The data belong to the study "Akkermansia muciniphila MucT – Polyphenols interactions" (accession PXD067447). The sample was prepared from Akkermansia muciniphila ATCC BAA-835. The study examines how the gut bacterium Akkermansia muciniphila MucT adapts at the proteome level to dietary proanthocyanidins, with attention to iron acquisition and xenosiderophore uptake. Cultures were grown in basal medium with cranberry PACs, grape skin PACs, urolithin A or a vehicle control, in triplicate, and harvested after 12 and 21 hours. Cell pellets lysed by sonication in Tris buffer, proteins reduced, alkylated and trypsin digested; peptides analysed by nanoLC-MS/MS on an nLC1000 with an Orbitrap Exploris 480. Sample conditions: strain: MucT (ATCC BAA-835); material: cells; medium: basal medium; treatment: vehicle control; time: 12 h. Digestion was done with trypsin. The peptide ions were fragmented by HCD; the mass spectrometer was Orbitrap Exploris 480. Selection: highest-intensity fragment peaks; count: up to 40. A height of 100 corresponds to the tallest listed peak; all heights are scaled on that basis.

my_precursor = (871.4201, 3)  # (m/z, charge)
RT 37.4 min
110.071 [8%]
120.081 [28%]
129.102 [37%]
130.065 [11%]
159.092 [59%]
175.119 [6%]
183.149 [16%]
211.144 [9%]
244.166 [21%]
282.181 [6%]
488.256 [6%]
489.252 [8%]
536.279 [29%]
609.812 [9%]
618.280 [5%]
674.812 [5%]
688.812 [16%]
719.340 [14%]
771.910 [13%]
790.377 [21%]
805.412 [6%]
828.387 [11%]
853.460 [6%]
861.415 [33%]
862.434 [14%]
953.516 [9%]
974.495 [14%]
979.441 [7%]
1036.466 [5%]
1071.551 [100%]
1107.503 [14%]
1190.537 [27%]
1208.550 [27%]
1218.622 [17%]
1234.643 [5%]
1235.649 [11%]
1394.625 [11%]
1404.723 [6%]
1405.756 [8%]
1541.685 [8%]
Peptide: KMEVSTSTDGATWFPLAATENMPK (99%)
Mods: none
Chemical formula: C114H178N28O38S2
Explained intensity: 81%
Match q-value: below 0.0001
Source protein: Tetratricopeptide TPR_2 repeat protein (Amuc_0025, B2UL83)
Taxon: Akkermansia muciniphila
Measured neutral mass: 2611.238 Da
Order not shown by the fragments: K1-V4, S5-D9, T19-E20, N21-M22, P23-K24
Interpreted peaks: 120.08 [F immonium] | 129.10 [y1-H2O] | 159.09 [W immonium] | 183.15 [int PL-CO] | 211.14 [int PL] | 244.17 [y2] | 282.18 [int PLA] | 488.26 [b4] | 489.25 [y4] | 536.28 [y10 2+] | 609.81 [y11 2+] | 688.81 [b13-H2O 2+] | 719.34 [y6] | 790.38 [y7] | 861.42 [y8] | 974.50 [y9] | 979.44 [b9] | 1036.47 [b10] | 1071.55 [y10] | 1107.50 [b11] | 1190.54 [b12-H2O] | 1208.55 [b12] | 1218.62 [y11] | 1394.63 [b13] | 1541.69 [b14]